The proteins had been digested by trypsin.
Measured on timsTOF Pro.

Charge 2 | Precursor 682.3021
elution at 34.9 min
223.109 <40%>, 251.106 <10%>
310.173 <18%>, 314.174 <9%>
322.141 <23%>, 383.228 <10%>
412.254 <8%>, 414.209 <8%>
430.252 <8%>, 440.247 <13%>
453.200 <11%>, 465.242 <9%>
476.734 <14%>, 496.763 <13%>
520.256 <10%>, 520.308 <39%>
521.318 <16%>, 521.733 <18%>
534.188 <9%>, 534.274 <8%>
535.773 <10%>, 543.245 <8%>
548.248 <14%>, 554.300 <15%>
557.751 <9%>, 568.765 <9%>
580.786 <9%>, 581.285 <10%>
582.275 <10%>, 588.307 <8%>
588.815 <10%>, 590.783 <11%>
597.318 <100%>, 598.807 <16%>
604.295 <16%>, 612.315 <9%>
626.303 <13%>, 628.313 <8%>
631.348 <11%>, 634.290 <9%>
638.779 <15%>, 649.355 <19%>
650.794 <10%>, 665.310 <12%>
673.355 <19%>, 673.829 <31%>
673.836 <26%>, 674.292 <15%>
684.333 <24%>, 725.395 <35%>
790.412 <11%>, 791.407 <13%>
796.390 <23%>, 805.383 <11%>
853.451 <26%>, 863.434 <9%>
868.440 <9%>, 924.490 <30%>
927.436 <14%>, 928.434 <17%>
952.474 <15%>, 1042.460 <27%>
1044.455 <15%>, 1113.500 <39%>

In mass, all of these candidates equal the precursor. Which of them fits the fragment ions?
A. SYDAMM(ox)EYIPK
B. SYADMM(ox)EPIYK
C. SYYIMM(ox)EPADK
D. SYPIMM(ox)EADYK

B, SYADMM(ox)EPIYK.

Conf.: 0.95
Peak assignments: a2 (223.109) | b2 (251.106) | y2 (310.173) | b3 (322.141) | y4 (520.308) | y8^2+ (521.733) | y9-18^2+ (548.248) | y5-18 (631.348) | y10^2+ (638.779) | y5 (649.355) | y6 (796.390) | y7-64 (863.434) | y7 (927.436) | y8 (1042.460) | y9 (1113.500)